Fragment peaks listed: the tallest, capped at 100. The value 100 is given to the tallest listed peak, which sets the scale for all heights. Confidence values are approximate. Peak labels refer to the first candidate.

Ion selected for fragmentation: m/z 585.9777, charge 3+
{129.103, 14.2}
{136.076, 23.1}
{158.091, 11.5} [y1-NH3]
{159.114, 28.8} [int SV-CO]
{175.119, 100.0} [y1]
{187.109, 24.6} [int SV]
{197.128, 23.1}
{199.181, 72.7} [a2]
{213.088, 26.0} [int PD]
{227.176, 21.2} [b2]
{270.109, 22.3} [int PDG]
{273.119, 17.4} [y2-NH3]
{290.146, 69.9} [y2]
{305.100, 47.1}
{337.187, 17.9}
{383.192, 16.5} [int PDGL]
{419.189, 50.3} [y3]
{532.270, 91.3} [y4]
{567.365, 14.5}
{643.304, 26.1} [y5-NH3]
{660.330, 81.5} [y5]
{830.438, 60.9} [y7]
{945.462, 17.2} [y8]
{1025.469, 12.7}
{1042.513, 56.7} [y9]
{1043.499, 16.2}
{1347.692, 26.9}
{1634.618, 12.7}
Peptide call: ILSVEATPDGLQLEDR
Estimated confidence: secure, 99%
Modified residues: none
Molecular formula: C75H126N20O28
Error: +3.5 ppm
Explained intensity: 79%
Bonds covered: 9 of 15
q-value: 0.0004
Protein: Uncharacterized protein (SMACR_01474, A0A8S8ZUC3)
Position in protein: 364-379
Precursor neutral mass: 1754.911 Da
Order not fixed by the main ion series: S3-T7, G10-L11

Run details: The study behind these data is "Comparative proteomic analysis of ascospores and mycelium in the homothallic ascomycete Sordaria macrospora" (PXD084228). The sample originates from Sordaria macrospora. Recorded for this sample: genotype: wild type; medium: SWG medium. The proteins were cleaved with trypsin. Acquisition: HCD on Q Exactive HF.